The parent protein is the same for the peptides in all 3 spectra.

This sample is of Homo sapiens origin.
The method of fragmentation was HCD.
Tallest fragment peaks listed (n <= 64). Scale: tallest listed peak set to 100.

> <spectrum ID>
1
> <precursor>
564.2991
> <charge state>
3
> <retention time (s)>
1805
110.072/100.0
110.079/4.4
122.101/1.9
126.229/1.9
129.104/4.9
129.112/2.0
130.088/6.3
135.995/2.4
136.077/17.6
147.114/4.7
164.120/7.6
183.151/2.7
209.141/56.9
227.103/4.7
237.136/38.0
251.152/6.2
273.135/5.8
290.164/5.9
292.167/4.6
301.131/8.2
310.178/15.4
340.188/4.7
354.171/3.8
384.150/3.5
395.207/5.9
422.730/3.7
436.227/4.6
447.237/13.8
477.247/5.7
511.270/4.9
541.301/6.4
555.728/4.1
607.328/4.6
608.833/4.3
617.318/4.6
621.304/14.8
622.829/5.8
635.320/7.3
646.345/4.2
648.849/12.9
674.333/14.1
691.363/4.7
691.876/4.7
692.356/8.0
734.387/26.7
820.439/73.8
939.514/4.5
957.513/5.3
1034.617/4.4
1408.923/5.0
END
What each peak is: 147.114 y1, 310.178 y2, 447.237 y3, 820.439 y6, 957.513 y7, 648.849 y10²⁺, 692.356 y11²⁺, 237.136 b2, 395.207 b4, 621.304 b6, 734.387 b7, 436.227 b8²⁺, 541.301 b10²⁺, 622.829 b11²⁺, 691.363 b12²⁺, 129.104 y1-H2O, 130.088 y1-NH3, 292.167 y2-H2O, 290.164 b3-H2O, 209.141 a2, 227.103 internal PE, 251.152 internal LH, 273.135 internal YH-CO, 301.131 internal YH, 340.188 internal PEL, 477.247 internal PELH, 511.270 internal HPLY, 674.333 internal PLYHY, 110.072 imm. H, 136.077 imm. Y
Ranking: {"HVASPELHPLYHYK": "99%"}

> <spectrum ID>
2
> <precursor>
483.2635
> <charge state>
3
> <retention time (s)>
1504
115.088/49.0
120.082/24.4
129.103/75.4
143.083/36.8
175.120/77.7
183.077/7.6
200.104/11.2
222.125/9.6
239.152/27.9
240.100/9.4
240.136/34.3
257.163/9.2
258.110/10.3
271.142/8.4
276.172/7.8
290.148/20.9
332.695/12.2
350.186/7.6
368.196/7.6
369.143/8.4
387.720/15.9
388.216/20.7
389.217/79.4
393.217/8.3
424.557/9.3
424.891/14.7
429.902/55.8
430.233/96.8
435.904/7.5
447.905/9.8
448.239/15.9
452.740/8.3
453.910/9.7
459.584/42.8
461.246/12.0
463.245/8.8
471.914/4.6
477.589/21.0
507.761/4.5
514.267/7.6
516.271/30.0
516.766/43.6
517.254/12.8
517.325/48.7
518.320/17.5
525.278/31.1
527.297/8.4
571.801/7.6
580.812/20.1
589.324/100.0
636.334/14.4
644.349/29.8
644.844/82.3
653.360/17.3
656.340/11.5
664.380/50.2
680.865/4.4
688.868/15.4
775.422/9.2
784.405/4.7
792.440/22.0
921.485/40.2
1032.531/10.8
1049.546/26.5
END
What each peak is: 175.120 y1, 290.148 y2, 389.217 y3, 664.380 y5, 332.695 y5²⁺, 792.440 y6, 921.485 y7, 461.246 y7²⁺, 1049.546 y8, 525.278 y8²⁺, 589.324 y9²⁺, 393.217 y9³⁺, 653.360 y10²⁺, 435.904 y10³⁺, 688.868 y11²⁺, 459.584 y11³⁺, 143.083 b2, 271.142 b3, 527.297 b5, 656.340 b6, 784.405 b7, 775.422 y6-NH3, 387.720 y6-H2O²⁺, 388.216 y6-NH3²⁺, 516.271 y8-H2O²⁺, 516.766 y8-NH3²⁺, 580.812 y9-NH3²⁺, 644.349 y10-H2O²⁺, 644.844 y10-NH3²⁺, 115.088 a2, 477.589 precursor-NH3³⁺, 200.104 internal AQ, 240.100 internal QE-H2O, 257.163 internal QK, 258.110 internal QE, 276.172 internal FK, 514.267 internal QKQE, 120.082 imm. F
Ranking: {"AAQKQEQFKVDR": "99%"}

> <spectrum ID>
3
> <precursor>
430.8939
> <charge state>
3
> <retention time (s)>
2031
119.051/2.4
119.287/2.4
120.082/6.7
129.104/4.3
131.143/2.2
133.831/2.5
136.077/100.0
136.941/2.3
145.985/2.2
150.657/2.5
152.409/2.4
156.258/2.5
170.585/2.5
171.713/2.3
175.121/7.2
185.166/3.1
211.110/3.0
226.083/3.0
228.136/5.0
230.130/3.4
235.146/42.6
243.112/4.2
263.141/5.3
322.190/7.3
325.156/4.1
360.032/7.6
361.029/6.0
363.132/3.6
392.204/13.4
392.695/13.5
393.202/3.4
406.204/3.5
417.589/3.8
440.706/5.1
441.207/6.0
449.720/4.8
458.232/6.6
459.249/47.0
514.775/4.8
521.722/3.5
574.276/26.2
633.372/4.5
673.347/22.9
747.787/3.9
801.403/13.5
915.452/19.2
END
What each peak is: 175.121 y1, 322.190 y2, 459.249 y3, 230.130 y3²⁺, 574.276 y4, 673.347 y5, 801.403 y6, 915.452 y7, 458.232 y7²⁺, 514.775 y8²⁺, 263.141 b2, 392.204 y6-H2O²⁺, 392.695 y6-NH3²⁺, 449.720 y7-NH3²⁺, 235.146 a2, 228.136 internal LN, 243.112 internal NQ, 120.082 imm. F, 136.077 imm. Y
Ranking: {"YVLNQVDHFR": "99%"}

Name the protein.
Beta-1,4-galactosyltransferase 7 (B4GALT7, Q9UBV7).

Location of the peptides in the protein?
YVLNQVDHFR (129-138), HVASPELHPLYHYK (184-197), AAQKQEQFKVDR (272-283).

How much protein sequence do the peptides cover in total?
Of 327 residues, they cover 36 (11%).